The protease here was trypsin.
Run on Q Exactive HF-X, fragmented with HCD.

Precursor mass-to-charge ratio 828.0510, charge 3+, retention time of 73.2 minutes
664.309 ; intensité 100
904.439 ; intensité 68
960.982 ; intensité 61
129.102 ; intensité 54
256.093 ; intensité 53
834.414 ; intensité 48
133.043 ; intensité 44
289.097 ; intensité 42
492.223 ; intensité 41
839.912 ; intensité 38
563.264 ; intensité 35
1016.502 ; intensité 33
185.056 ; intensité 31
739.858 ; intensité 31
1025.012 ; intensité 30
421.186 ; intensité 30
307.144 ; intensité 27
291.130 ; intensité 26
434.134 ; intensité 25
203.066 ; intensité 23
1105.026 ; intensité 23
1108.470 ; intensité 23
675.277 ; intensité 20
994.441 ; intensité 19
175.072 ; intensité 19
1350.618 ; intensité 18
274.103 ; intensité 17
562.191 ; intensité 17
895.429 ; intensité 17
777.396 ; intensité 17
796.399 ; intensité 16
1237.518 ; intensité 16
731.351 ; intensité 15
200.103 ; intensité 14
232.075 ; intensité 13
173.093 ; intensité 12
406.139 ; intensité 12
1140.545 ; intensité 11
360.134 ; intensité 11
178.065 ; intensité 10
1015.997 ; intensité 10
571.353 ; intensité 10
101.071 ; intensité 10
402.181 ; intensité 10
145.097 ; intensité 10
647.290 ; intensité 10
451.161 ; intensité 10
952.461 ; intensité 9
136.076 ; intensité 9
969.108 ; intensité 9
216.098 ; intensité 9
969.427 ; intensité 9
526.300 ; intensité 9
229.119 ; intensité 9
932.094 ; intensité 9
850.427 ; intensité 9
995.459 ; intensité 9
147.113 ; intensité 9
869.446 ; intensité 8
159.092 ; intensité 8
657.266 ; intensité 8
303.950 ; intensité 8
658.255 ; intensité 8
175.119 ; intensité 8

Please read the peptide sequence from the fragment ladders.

The neutral mass calculated from the precursor m/z 828.0510 and charge 3+ is 2481.131 Da.

The y ladder begins at 19.018 (water plus a proton) and is read from the C-terminus:
y1 147.113: +128.095 = K
y2 307.144: +160.031 = C(+57.02)
y3 421.186: +114.042 = N
y4 492.223: +71.037 = A
y5 563.264: +71.041 = A
y6 664.309: +101.045 = T
y7 777.396: +113.087 = L/I
y8 834.414: +57.018 = G
y9 994.441: +160.027 = C(+57.02)
y11 1237.518: +243.077 = a gap (could be D + Q, or E + N, in either order)
y12 1350.618: +113.100 = L/I
Step from the final y ion to the whole peptide (MH+): 1131.52 = a stretch that the mass alone does not identify

Reading from the N-terminal end, the b series starts at a proton (1.007):
b2 203.066: +202.059 = a gap (could be A + M, or D + S, in either order)
b3 274.103: +71.037 = A
b4 434.134: +160.031 = C(+57.02)
b5 562.191: +128.057 = Q
b6 675.277: +113.086 = L/I

b 675.277 plus y 1350.618 differs from the neutral mass plus two protons by 457.25 = a stretch that the mass alone does not identify

Partial sequence: <202.059>AC[+57.0215]QL<457.25>L<243.077>C[+57.0215]GLTAANC[+57.0215]K. Read L as L or I.

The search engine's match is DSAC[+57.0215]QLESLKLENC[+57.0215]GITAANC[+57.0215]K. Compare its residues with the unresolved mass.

DS accounts for the 202.059 gap (calc. 202.059).
ESLK accounts for the 457.25 gap (calc. 457.254).
EN accounts for the 243.077 gap (calc. 243.086).
Its calculated mass is 2481.130 Da, and the precursor gives 2481.131.

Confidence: firm, 99%
Assigned peaks:
imm(Q): 101.07
y(1)-H2O: 129.10
imm(C(cam)): 133.04
int. TA-CO: 145.10
y(1): 147.11
int. TA: 173.09
a(2): 175.07
b(2)-H2O: 185.06
b(2): 203.07
int. AC[+57.0215]: 232.08
b(3)-H2O: 256.09
b(3): 274.10
int. C[+57.0215]Q: 289.10
y(2): 307.14
int. AC[+57.0215]Q: 360.13
int. C[+57.0215]QL: 402.18
a(4): 406.14
y(3): 421.19
b(4): 434.13
y(4): 492.22
b(5): 562.19
y(5): 563.26
y(6)-NH3: 647.29
b(6)-H2O: 657.27
b(6)-NH3: 658.26
y(6): 664.31
b(6): 675.28
y(13)-NH3(2+): 731.35
y(13)(2+): 739.86
y(7): 777.40
y(14)(2+): 796.40
y(8): 834.41
y(15)(2+): 839.91
y(16)-H2O(2+): 895.43
y(16)(2+): 904.44
y(17)-NH3(2+): 952.46
y(17)(2+): 960.98
y(9): 994.44
y(18)-H2O(2+): 1016.00
y(18)-NH3(2+): 1016.50
y(18)(2+): 1025.01
y(19)(2+): 1105.03
y(20)(2+): 1140.55
y(11): 1237.52
y(12): 1350.62